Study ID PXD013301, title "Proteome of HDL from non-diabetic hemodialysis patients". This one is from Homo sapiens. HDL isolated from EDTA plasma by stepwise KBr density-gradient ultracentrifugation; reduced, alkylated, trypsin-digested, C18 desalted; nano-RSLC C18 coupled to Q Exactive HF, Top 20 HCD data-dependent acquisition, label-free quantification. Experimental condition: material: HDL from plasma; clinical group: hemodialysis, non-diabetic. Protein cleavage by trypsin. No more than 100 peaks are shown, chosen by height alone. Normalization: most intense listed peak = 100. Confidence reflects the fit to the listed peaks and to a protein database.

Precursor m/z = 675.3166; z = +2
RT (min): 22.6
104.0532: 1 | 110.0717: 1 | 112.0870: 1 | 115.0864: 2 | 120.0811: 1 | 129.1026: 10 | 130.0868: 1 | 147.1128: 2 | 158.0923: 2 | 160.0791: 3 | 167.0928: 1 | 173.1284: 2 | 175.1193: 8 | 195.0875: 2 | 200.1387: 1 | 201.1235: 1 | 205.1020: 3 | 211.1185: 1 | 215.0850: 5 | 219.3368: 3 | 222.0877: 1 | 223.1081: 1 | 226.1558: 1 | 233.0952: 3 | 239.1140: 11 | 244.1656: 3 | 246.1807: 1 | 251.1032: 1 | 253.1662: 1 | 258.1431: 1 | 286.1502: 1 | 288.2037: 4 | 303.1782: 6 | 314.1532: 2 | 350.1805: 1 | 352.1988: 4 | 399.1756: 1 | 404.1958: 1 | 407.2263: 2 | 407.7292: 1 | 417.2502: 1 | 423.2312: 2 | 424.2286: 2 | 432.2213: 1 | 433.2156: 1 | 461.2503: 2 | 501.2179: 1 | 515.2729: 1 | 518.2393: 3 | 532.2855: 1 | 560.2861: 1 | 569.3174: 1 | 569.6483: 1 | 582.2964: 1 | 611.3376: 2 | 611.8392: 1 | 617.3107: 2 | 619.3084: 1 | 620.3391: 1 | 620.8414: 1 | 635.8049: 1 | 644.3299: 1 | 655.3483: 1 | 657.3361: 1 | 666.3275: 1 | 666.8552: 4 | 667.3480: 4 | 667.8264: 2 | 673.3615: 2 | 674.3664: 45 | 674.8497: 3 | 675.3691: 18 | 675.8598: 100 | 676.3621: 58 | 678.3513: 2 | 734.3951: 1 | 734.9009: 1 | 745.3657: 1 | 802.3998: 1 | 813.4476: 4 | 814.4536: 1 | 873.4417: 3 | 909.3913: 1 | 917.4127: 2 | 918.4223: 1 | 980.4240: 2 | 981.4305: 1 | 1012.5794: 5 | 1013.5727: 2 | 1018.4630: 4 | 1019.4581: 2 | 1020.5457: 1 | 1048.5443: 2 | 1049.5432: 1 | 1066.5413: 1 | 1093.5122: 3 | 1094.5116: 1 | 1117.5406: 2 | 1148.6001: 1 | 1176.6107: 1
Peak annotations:
ion	m/z
y1	147.1128
y2	244.1656
y3	404.1958
y4	518.2393
y5	617.3107
y6	745.3657
y7	917.4127
y8	1018.4630
y9	1117.5406
b2	233.0952
b4	433.2156
y1-H2O	129.1026
y1-NH3	130.0868
y2-H2O	226.1558
y4-NH3	501.2179
b2-H2O	215.0850
b3-H2O	314.1532
a2	205.1020
M immonium	104.0532
y7 13C	918.4223
y8 13C	1019.4581
Sequence: MTVTD[+57.0215]QVNC[+57.0215]PK 0.40; or something unlisted 0.60